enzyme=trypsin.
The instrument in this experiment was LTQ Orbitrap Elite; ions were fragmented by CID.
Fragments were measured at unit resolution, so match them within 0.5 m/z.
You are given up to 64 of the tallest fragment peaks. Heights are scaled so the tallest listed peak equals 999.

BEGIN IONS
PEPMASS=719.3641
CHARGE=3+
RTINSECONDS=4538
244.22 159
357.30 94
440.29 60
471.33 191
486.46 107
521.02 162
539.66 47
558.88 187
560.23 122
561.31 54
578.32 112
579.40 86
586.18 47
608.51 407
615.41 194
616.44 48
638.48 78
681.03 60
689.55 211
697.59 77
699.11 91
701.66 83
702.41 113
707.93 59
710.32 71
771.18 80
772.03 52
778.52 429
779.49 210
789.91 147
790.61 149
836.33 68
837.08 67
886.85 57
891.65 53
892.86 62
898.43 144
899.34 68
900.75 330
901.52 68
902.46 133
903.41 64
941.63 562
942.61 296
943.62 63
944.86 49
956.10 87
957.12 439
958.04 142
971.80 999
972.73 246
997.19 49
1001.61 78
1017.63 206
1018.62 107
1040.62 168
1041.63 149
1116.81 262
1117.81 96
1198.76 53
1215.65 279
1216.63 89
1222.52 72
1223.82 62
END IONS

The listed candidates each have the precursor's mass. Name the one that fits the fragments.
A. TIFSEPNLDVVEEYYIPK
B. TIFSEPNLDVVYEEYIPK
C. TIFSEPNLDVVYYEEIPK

Which one? C, TIFSEPNLDVVYYEEIPK. Match counts for b and y ions: 14 for A, 15 for B and 17 for C.

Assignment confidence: 0.99
Interpreted peaks: 244.22 is y2, 357.30 is y3, 471.33 is y7^2, 486.46 is y4, 521.02 is y8^2, 558.88 is b10^2, 578.32 is b5, 608.51 is b11^2, 615.41 is y5, 616.44 is y5 iso1, 681.03 is b12-H2O^2, 778.52 is y6, 779.49 is y6 iso1, 789.91 is y13^2, 891.65 is b15-H2O^2, 898.43 is y15^2, 900.75 is b15^2, 902.46 is b8, 903.41 is b8 iso1, 941.63 is y7, 942.61 is y7 iso1, 957.12 is b16^2, 971.80 is y16^2, 1017.63 is b9, 1018.62 is b9 iso1, 1040.62 is y8, 1198.76 is b11-NH3, 1215.65 is b11, 1216.63 is b11 iso1